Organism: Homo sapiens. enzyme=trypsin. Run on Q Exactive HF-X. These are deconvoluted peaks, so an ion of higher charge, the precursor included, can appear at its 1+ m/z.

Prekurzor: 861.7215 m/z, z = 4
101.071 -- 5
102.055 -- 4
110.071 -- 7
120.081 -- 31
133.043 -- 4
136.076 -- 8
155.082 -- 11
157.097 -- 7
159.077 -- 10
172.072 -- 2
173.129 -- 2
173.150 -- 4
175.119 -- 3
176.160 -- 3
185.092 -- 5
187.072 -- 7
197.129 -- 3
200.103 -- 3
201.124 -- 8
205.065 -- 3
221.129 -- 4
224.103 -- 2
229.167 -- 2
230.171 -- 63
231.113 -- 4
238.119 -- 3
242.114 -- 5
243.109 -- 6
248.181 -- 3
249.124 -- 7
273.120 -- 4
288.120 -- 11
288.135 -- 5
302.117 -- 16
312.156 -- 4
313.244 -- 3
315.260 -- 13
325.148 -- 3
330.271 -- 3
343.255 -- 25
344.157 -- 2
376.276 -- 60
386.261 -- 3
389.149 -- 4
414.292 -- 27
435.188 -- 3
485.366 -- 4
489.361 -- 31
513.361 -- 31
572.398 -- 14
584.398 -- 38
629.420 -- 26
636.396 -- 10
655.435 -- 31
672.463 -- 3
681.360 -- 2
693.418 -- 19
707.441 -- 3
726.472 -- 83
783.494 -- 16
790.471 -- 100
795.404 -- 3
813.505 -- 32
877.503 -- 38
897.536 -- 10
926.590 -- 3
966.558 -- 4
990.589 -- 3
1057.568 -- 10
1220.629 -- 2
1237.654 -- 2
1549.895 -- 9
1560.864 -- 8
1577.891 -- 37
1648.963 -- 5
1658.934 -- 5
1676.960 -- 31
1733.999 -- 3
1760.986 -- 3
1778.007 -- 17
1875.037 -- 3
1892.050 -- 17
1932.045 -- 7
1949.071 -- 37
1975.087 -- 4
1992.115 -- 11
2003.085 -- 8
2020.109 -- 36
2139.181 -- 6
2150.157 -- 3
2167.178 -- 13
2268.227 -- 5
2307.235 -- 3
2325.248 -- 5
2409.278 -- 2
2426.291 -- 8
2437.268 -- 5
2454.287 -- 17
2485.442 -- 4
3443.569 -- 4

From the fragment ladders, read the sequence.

In neutral form, the 4+ precursor at m/z 861.7215 has a mass of 3442.857 Da.

From the C-terminus, the y series, with water plus one proton (19.018) as its origin:
y1 376.276: +357.258 = K(+229.16)
y2 489.361: +113.085 = L/I
y3 636.396: +147.035 = M(+15.99)
y4 693.418: +57.022 = G
y5 790.471: +97.053 = P
y6 877.503: +87.032 = S
y7 990.589: +113.086 = L/I
Subtracting the last y ion from MH+: 2453.28 = an unread stretch

We read the b series from the N-terminus, starting from a proton (1.007):
b1 343.255: +342.248 = L/I with the terminal +229.16
b2 414.292: +71.037 = A
b3 513.361: +99.069 = V
b4 584.398: +71.037 = A
b5 655.435: +71.037 = A
b6 783.494: +128.059 = Q
b7 897.536: +114.042 = N
b8 1057.568: +160.032 = C(+57.02)
b9 1220.629: +163.061 = Y
b10 1577.891: +357.262 = K(+229.16)
b11 1676.960: +99.069 = V
b12 1778.007: +101.047 = T
b13 1892.050: +114.043 = N
b14 1949.071: +57.021 = G
b15 2020.109: +71.038 = A
b16 2167.178: +147.069 = F
b17 2268.227: +101.049 = T
b18 2325.248: +57.021 = G
b19 2454.287: +129.039 = E

The match is the peptide [TMT6plex]-IAVAAQNC[Carbamidomethyl]YK[TMT6plex]VTNGAFTGEISPGM[Oxidation]IK[TMT6plex]. Its calculated mass is 3442.856 Da. The mass differences alone cannot distinguish L from I.

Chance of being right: 99%
Explained peaks:
- 790.47: y5
- 726.47: y5-CH4SO
- 230.17: cleaved tag
- 376.28: y1
- 877.50: y6
- 584.40: b4
- 1577.89: b10
- 1949.07: b14
- 2020.11: b15
- 813.51: y6-CH4SO
- 655.44: b5
- 489.36: y2
- 513.36: b3
- 1676.96: b11
- 120.08: immonium F
- 414.29: b2
- 629.42: y4-CH4SO
- 343.26: b1
- 693.42: y4
- 1892.05: b13
- 2454.29: b19
- 1778.01: b12
- 783.49: b6
- 302.12: int. PGM[Oxidation]
- 572.40: y3-CH4SO
- 315.26: a1
- 2167.18: b16
- 1992.12: a15
- 155.08: int. PG
- 288.12: int. TGE
- 636.40: y3
- 1057.57: b8
- 159.08: int. TG
- 897.54: b7
- 1549.90: a10
- 2003.09: b15-NH3
- 136.08: immonium Y
- 1560.86: b10-NH3
- 201.12: int. VT
- 2426.29: a19
- 187.07: int. GE
- 1932.05: b14-NH3
- 249.12: int. FT
- 157.10: int. SP-CO
- 243.11: int. QN
- 2139.18: a16
- 2325.25: b18
- 101.07: immonium Q
- 185.09: int. SP
- 2437.27: b19-NH3
- 1658.93: b11-H2O
- 242.11: int. SPG
- 1648.96: a11
- 2268.23: b17
- 102.06: immonium E
- 273.12: int. TNG
- 231.11: int. FT-H2O
- 389.15: int. SPGM[Oxidation]
- 485.37: a3
- 133.04: immonium C(cam)
- 221.13: int. FT-CO
- 990.59: y7
- 926.59: y7-CH4SO
- 200.10: int. AQ
- 1760.99: b12-NH3
- 205.07: int. GM[Oxidation]
- 435.19: int. FTGE
- 1875.04: b13-NH3
- 795.40: int. NC[Carbamidomethyl]YK[TMT6plex]
- 2150.16: b16-NH3
- 2307.24: b18-H2O
- 224.10: int. SPG-H2O
- 344.16: int. TNGA
- 173.13: int. VT-CO
- 1220.63: b9
- 681.36: int. C[Carbamidomethyl]YK[TMT6plex]
- 172.07: int. NG